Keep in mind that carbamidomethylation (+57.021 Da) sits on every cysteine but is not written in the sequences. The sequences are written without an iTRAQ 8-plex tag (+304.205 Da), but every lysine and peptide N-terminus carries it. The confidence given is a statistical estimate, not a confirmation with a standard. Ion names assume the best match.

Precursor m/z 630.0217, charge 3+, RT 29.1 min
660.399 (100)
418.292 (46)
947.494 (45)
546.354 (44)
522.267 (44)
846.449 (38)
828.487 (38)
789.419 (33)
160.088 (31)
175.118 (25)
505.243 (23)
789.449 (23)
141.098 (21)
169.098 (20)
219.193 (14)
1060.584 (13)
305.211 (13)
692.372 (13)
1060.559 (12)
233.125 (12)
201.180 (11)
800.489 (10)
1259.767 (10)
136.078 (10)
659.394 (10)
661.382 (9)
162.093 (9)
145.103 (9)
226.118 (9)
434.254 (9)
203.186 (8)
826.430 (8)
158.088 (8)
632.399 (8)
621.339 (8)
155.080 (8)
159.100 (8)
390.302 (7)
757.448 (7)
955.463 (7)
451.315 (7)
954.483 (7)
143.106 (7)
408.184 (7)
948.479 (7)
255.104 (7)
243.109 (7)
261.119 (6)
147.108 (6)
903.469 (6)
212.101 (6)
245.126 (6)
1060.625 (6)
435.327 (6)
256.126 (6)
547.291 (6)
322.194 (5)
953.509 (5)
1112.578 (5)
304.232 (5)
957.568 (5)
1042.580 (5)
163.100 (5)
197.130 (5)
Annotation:
y1 +R	175.12
y4 +PYS	522.27
y5 +V	621.34
y6 +A	692.37
y7 +P	789.42
y8 +G	846.45
y9 +T	947.49
y10 +I	1060.58
b1 +L	418.29
b2 +Q	546.35
b3 +N	660.40
b4 +P	757.45
b5 +A	828.49
y2-NH3	245.13
y3-NH3	408.18
y4-NH3	505.24
a1	390.30
a3	632.40
a5	800.49
int(GP)	155.08
int(PA)	169.10
int(VP)	197.13
int(NP)	212.10
int(GPA)	226.12
int(QN)	243.11
int(TGP)	256.13
imm(Y)	136.08
intact tag	305.21
Top candidate: LQNPAITGPAVPYSR
Probability: 99%
Could also be: none in contention
Mods: only the fixed ones
Calculated monoisotopic mass: 1887.0521 Da
Intensity explained: 65%
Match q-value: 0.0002
From protein: E3 ubiquitin-protein ligase NEDD4-like (Nedd4l, Q8CFI0)
Protein positions: 610-624
Organism: Mus musculus
Observed mass: 1887.043 Da

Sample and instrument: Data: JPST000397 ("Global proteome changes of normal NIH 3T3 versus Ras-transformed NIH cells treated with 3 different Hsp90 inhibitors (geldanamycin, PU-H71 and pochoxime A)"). The biological material was derived from Mus musculus. Sample conditions: material: cultured fibroblast cells; time: 24 h treatment; medium: DMEM with 10% fetal bovine serum; mixed in run: normal NIH-3T3 and Ras-transformed NIH-3T3 cells treated with vehicle (DMSO), geldanamycin, PU-H71 or pochoxime A. enzyme=trypsin. Instrument | TripleTOF 5600.